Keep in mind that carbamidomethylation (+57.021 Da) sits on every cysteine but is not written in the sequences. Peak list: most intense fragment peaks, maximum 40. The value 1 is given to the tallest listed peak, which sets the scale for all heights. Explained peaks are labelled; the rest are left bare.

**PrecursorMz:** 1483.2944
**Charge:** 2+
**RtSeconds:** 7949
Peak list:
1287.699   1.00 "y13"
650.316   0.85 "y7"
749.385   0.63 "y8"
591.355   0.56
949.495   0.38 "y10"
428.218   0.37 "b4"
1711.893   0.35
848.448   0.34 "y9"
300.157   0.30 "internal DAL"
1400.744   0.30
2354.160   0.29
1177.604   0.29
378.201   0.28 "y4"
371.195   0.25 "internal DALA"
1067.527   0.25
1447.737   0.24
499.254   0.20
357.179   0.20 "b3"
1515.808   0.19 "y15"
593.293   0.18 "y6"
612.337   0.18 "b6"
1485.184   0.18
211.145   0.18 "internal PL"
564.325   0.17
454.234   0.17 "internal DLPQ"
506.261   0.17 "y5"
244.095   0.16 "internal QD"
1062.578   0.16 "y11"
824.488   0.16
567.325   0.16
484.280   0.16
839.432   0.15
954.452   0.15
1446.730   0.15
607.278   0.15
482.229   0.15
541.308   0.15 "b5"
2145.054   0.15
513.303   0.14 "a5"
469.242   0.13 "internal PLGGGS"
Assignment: LQDALAPLGGGSSSPVDLPQITVVGSQSSGK (90%)
Mods: none; Elemental formula: C127H213N35O46; Calculated monoisotopic mass: 2964.5404 Da; Error: +11.4 ppm; Protein match: Vacuolar protein sorting-associated protein 1 (VPS1, A0A1D8PN45); Taxon: Candida albicans; Measured neutral mass: 2964.574 Da

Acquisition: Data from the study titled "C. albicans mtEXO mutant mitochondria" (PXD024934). The sample was sourced from Candida albicans. Recorded for this sample: material: isolated mitochondria; extract: FASP trypsin digest. The proteins were cleaved with trypsin. For these measurements the instrument was LTQ Orbitrap Elite and fragmentation was done by HCD.